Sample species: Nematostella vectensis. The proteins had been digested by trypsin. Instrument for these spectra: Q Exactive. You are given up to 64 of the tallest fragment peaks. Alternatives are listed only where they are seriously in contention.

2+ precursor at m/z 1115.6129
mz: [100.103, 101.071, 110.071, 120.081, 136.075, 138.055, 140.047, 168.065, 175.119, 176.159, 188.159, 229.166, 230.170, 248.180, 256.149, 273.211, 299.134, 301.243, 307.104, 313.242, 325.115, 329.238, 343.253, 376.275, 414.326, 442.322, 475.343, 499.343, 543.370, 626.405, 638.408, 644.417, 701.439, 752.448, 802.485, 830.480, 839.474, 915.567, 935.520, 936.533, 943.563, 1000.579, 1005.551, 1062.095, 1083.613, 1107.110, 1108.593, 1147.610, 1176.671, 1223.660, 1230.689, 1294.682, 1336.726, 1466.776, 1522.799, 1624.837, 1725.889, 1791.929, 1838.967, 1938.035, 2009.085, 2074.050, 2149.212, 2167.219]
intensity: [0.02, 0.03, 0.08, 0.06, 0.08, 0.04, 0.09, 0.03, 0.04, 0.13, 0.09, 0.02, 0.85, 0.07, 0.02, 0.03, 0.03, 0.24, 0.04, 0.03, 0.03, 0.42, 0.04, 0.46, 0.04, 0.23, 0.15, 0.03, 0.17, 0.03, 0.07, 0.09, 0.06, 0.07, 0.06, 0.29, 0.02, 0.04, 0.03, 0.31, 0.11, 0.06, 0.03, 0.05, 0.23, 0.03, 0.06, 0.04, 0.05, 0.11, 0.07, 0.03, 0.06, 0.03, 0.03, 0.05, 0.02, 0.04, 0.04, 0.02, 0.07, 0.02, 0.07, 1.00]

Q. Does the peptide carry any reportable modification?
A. Yes, it carries a TMT 6/10/11-plex tag on the N-terminus, oxidation on M9 and a TMT 6/10/11-plex tag on K16.

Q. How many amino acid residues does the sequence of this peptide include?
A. Its length is 16 residues.

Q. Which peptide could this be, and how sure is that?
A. (+229.16)-VLTTGEIGM(+15.99)FPSNYVK(+229.16) - 0.99

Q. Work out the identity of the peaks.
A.
m/z 376.275: y1
m/z 475.343: y2
m/z 638.408: y3
m/z 752.448: y4
m/z 839.474: y5
m/z 936.533: y6
m/z 329.238: b1
m/z 442.322: b2
m/z 543.370: b3
m/z 644.417: b4
m/z 701.439: b5
m/z 830.480: b6
m/z 943.563: b7
m/z 1000.579: b8
m/z 1147.610: b9
m/z 1294.682: b10
m/z 1223.660: y9-CH4SO
m/z 1522.799: y12-CH4SO
m/z 626.405: b4-H2O
m/z 1230.689: b10-CH4SO
m/z 301.243: a1
m/z 414.326: a2
m/z 802.485: a6
m/z 915.567: a7
m/z 1083.613: p-CH4SO 2+
m/z 299.134: internal PSN
m/z 120.081: immonium F
m/z 136.075: immonium Y
m/z 230.170: cleaved tag